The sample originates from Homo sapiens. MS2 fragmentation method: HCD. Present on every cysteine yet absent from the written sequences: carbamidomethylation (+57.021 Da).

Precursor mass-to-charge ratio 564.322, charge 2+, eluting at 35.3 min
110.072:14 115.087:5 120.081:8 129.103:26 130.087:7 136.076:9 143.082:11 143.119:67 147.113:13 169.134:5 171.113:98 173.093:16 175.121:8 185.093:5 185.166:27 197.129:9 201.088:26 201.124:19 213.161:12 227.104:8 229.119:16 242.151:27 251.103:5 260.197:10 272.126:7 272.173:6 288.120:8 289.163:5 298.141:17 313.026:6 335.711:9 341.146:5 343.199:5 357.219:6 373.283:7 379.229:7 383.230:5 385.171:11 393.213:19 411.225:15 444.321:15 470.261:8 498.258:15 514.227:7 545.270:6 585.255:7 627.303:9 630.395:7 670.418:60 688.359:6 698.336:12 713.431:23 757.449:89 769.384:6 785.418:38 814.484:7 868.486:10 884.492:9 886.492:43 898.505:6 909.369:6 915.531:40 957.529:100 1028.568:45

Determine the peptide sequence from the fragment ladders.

Precursor (2+) at m/z 564.322: neutral mass 1126.629 Da.

y-ion ladder, read starting at the C-terminus, from H2O plus a proton (19.018):
y1 147.113: +128.095 = K
y2 260.197: +113.084 = L/I
y3 373.283: +113.086 = L/I
y4 444.321: +71.038 = A
y6 670.418: +226.097 = a gap (could be E + P, in either order)
y7 757.449: +87.031 = S
y8 886.492: +129.043 = E
y9 957.529: +71.037 = A
y10 1028.568: +71.039 = A
What remains between the final y ion and the whole peptide (MH+)? 99.07 = V

b series, read from the N-terminus, beginning at a proton (1.007):
b2 171.113: +170.106 = a gap (could be A + V, or G + L/I, in either order)
b3 242.151: +71.038 = A

The steps fix VAAES<226.097>ALLK, where a mass stands for residues that they leave open. I and L are not distinguished.

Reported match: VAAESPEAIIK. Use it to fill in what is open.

Gap 226.097 -> PE (226.095)
Peptide mass: 1126.623 Da (calculated).

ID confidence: 0.99
Labelled peaks:
| m/z | ion |
|---|---|
| 147.11 | y_1 |
| 260.20 | y_2 |
| 373.28 | y_3 |
| 444.32 | y_4 |
| 670.42 | y_6 |
| 335.71 | y_6 2+ |
| 757.45 | y_7 |
| 379.23 | y_7 2+ |
| 886.49 | y_8 |
| 957.53 | y_9 |
| 1028.57 | y_10 |
| 171.11 | b_2 |
| 242.15 | b_3 |
| 129.10 | y_1-H2O |
| 130.09 | y_1-NH3 |
| 868.49 | y_8-H2O |
| 470.26 | y_9-H2O 2+ |
| 143.12 | a_2 |
| 115.09 | int AA-CO |
| 143.08 | int AA |
| 173.09 | int AE-CO |
| 185.09 | int SP |
| 201.09 | int AE |
| 227.10 | int PE |
| 272.13 | int AAE |
| 288.12 | int AES |
| 298.14 | int PEA |
| 385.17 | int AESP |
| 411.23 | int PEAI |